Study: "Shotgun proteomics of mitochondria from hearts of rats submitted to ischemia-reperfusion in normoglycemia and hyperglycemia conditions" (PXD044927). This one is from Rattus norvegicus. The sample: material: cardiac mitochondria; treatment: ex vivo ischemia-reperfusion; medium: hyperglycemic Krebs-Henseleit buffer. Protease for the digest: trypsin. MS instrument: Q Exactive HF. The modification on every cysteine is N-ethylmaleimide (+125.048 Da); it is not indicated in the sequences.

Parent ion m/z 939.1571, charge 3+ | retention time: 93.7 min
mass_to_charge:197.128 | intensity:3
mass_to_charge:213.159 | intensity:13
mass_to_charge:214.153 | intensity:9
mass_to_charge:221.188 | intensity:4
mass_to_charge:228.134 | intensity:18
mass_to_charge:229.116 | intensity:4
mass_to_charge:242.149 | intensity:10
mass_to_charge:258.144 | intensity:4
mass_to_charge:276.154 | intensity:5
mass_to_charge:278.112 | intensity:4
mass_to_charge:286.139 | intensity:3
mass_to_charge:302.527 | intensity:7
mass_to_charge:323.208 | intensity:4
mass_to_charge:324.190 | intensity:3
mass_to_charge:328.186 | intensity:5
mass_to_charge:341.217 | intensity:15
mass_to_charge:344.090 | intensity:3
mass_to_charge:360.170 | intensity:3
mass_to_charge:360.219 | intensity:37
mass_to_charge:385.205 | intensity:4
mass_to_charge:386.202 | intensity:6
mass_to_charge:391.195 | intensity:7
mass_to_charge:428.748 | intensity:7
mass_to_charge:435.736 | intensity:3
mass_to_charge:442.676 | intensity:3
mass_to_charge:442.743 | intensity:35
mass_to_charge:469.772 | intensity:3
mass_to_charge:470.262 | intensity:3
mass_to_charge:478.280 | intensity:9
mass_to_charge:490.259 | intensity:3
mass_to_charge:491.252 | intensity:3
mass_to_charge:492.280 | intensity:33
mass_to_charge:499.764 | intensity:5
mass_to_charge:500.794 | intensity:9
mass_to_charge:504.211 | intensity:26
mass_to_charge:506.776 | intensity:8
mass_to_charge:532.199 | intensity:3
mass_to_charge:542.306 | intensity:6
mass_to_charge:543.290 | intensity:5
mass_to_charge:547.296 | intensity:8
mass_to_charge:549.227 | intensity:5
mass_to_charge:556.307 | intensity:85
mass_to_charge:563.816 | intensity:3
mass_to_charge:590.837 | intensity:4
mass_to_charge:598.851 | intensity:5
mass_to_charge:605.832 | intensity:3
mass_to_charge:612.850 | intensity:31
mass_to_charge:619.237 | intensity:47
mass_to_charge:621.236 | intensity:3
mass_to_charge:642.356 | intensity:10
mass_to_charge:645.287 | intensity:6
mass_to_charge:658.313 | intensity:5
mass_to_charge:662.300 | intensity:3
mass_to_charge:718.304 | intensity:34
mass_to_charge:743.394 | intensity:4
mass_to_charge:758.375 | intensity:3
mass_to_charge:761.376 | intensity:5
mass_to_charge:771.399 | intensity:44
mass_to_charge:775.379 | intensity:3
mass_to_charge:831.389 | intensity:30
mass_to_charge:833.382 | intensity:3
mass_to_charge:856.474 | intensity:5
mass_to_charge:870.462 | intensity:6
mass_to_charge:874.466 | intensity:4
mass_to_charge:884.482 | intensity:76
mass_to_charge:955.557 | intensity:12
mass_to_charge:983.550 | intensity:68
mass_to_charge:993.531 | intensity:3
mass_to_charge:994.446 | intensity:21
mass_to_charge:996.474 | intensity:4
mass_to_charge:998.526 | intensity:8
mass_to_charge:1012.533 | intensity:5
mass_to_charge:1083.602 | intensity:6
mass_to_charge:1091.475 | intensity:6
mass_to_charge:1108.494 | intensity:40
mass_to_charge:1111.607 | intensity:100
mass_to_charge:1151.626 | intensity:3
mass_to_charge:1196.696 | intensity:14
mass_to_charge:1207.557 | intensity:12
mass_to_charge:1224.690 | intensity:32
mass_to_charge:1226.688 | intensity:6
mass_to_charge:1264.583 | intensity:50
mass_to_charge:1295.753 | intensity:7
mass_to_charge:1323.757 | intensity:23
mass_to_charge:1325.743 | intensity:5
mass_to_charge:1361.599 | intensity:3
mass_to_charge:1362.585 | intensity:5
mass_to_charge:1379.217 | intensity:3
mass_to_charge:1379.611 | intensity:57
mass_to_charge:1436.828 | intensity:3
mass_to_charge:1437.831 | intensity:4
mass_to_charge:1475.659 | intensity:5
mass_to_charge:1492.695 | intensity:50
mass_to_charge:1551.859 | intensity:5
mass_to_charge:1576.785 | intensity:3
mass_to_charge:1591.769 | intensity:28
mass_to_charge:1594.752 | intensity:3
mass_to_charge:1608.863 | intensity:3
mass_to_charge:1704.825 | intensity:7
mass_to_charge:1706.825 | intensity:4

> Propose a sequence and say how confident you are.
IGRSEVELVQIVIDGVNYLVDCEK 99%

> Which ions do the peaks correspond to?
y2 = 276.154, y3 = 504.211, y4 = 619.237, y5 = 718.304, y6 = 831.389, y7 = 994.446, y8 = 1108.494, y9 = 1207.557, y10 = 1264.583, y11 = 1379.611, y12 = 1492.695, y13 = 1591.769, b5 = 543.290, b6 = 642.356, b7 = 771.399, b7^2+ = 386.202, b8 = 884.482, b8^2+ = 442.743, b9 = 983.550, b9^2+ = 492.280, b10 = 1111.607, b10^2+ = 556.307, b11 = 1224.690, b11^2+ = 612.850, b12 = 1323.757, b14 = 1551.859, y2-H2O = 258.144, y8-NH3 = 1091.475, y11-H2O = 1361.599, y11-NH3 = 1362.585, y12-NH3 = 1475.659, a9 = 955.557, a11 = 1196.696, LV internal = 213.159, QI-CO internal = 214.153, VQ internal = 228.134, EV internal = 229.116, QI internal = 242.149, NY internal = 278.112, IDG internal = 286.139, VID internal = 328.186, LVQ internal = 341.217, DC internal = 344.090, VIDG internal = 385.205, NYL internal = 391.195, ELVQ internal = 470.262, YLVD internal = 491.252

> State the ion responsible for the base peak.
The ion at m/z 1111.607 is b10, corresponding to the first 10 residues (IGRSEVELVQ), charge 1+.

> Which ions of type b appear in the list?
b5, b6, b7, b8, b9, b10, b11, b12 and b14.

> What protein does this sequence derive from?
Creatine kinase S-type, mitochondrial (Ckmt2, P09605), residues 376 to 399.

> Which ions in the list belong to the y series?
y2, y3, y4, y5, y6, y7, y8, y9, y10, y11, y12 and y13.